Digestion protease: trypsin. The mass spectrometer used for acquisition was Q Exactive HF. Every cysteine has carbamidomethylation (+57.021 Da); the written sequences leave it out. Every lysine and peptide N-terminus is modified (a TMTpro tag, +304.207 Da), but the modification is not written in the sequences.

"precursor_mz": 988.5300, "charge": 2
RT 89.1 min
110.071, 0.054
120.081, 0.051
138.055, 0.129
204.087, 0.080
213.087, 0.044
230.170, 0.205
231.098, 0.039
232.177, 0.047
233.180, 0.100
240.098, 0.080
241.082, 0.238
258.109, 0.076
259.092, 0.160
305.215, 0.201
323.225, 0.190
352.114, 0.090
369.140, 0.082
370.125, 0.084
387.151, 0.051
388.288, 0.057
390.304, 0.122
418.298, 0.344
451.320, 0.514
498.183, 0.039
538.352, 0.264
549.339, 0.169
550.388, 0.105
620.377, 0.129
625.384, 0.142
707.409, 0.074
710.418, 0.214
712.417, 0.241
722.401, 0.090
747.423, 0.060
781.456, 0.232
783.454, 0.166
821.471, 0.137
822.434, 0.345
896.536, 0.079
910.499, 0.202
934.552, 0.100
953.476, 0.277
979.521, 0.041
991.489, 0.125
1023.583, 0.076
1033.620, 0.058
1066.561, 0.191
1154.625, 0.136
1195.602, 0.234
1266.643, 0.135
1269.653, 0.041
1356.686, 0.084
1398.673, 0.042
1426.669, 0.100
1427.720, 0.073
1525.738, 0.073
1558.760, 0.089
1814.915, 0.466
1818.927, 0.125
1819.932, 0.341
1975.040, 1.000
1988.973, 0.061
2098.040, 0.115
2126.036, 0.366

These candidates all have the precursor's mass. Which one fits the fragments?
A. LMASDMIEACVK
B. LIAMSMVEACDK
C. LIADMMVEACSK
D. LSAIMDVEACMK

A, which is LMASDMIEACVK. In terms of matched b and y ions, the counts are 22 for A, 4 for B, 6 for C and 4 for D.

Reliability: secure
Fragment assignments: {"305.22": "tag ion", "390.30": "a1+", "418.30": "b1+", "451.32": "y1+", "549.34": "b2+", "550.39": "y2+", "620.38": "b3+", "707.41": "b4+", "710.42": "y3+", "781.46": "y4+", "822.43": "b5+", "910.50": "y5+", "953.48": "b6+", "979.52": "p-H2O++", "1023.58": "y6+", "1066.56": "b7+", "1154.63": "y7+", "1195.60": "b8+", "1266.64": "b9+", "1269.65": "y8+", "1356.69": "y9+", "1398.67": "a10+", "1426.67": "b10+", "1427.72": "y10+", "1525.74": "b11+", "1558.76": "y11+"}